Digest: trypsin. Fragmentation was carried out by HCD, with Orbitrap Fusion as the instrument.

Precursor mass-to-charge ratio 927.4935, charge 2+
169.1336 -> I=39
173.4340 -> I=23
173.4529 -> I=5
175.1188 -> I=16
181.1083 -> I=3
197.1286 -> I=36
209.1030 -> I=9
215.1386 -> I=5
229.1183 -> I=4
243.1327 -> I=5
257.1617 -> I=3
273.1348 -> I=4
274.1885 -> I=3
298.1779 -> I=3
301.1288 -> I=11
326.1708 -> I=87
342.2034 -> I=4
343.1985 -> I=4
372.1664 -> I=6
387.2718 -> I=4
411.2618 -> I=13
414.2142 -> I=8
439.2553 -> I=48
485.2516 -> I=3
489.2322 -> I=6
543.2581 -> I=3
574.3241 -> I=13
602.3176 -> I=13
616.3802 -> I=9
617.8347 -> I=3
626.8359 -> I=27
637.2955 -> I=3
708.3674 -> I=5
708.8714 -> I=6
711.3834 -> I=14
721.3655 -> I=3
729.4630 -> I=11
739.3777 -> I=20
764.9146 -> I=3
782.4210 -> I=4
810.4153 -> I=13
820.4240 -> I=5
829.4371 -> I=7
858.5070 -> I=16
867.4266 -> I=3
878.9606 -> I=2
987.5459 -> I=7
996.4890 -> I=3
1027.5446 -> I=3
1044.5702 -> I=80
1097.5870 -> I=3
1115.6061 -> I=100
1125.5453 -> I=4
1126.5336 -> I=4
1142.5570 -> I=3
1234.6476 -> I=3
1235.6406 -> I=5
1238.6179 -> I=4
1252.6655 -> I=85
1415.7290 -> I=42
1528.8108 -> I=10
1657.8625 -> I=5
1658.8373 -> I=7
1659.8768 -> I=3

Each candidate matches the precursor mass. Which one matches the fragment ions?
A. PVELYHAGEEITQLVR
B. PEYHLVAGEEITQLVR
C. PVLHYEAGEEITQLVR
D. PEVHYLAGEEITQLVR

A = PVELYHAGEEITQLVR. b and y ions matched: 26 for A, 15 for B, 18 for C and 18 for D.

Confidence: 0.99
Peak labels: 175.1188 = y(1) | 274.1885 = y(2) | 387.2718 = y(3) | 616.3802 = y(5) | 729.4630 = y(6) | 858.5070 = y(7) | 987.5459 = y(8) | 1044.5702 = y(9) | 1115.6061 = y(10) | 1252.6655 = y(11) | 626.8359 = y(11)^2 | 1415.7290 = y(12) | 708.3674 = y(12)^2 | 1528.8108 = y(13) | 764.9146 = y(13)^2 | 1657.8625 = y(14) | 829.4371 = y(14)^2 | 878.9606 = y(15)^2 | 197.1286 = b(2) | 326.1708 = b(3) | 439.2553 = b(4) | 602.3176 = b(5) | 739.3777 = b(6) | 810.4153 = b(7) | 996.4890 = b(9) | 1238.6179 = b(11) | 257.1617 = y(2)-NH3 | 1027.5446 = y(9)-NH3 | 1097.5870 = y(10)-H2O | 1234.6476 = y(11)-H2O | 1235.6406 = y(11)-NH3 | 617.8347 = y(11)-H2O^2 | 820.4240 = y(14)-H2O^2 | 721.3655 = b(6)-H2O | 169.1336 = a(2) | 298.1779 = a(3) | 411.2618 = a(4) | 574.3241 = a(5) | 711.3834 = a(6) | 782.4210 = a(7) | 181.1083 = internal-HA-CO | 209.1030 = internal-HA | 215.1386 = internal-IT | 229.1183 = internal-VE | 243.1327 = internal-EL | 273.1348 = internal-YH-CO | 301.1288 = internal-YH | 342.2034 = internal-VEL | 343.1985 = internal-ITQ | 372.1664 = internal-YHA | 414.2142 = internal-LYH | 485.2516 = internal-LYHA | 543.2581 = internal-ELYH | 708.8714 = y(12)^2 13C